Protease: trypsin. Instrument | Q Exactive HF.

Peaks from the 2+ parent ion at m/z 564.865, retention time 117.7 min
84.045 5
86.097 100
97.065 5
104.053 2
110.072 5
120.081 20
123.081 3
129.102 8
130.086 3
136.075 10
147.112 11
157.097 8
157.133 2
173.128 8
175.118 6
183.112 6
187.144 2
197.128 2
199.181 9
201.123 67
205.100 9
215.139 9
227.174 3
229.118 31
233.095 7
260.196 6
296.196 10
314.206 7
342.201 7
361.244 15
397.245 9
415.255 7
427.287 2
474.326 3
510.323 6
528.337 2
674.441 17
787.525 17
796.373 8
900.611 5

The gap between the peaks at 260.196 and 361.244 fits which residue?
Gap of 101.048 observed, consistent with residue mass 101.048 for threonine (T).

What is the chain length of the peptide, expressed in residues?
It has 10 residues.

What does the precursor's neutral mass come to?
M = (m/z − 1.00728) × 2 = 1127.715 Da.

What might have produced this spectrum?
DLIISLITLK
How sure: 0.99

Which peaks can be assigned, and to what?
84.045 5 none
86.097 100 immonium L/I
97.065 5 none
104.053 2 none
110.072 5 none
120.081 20 none
123.081 3 none
129.102 8 y1-H2O+
130.086 3 y1-NH3+
136.075 10 none
147.112 11 y1+
157.097 8 none
157.133 2 none
173.128 8 none
175.118 6 none
183.112 6 none
187.144 2 int. IT-CO
197.128 2 int. IT-H2O
199.181 9 int. LI-CO
201.123 67 a2+
205.100 9 none
215.139 9 int. IT
227.174 3 int. LI
229.118 31 b2+
233.095 7 none
260.196 6 y2+
296.196 10 none
314.206 7 a3+
342.201 7 b3+
361.244 15 y3+
397.245 9 none
415.255 7 int. SLIT
427.287 2 none
474.326 3 y4+
510.323 6 none
528.337 2 none
674.441 17 y6+
787.525 17 y7+
796.373 8 none
900.611 5 y8+

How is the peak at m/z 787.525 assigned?
Peak at m/z 787.525, assigned y7+: the last 7 residues (ISLITLK), charge 1+.

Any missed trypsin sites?
There are none.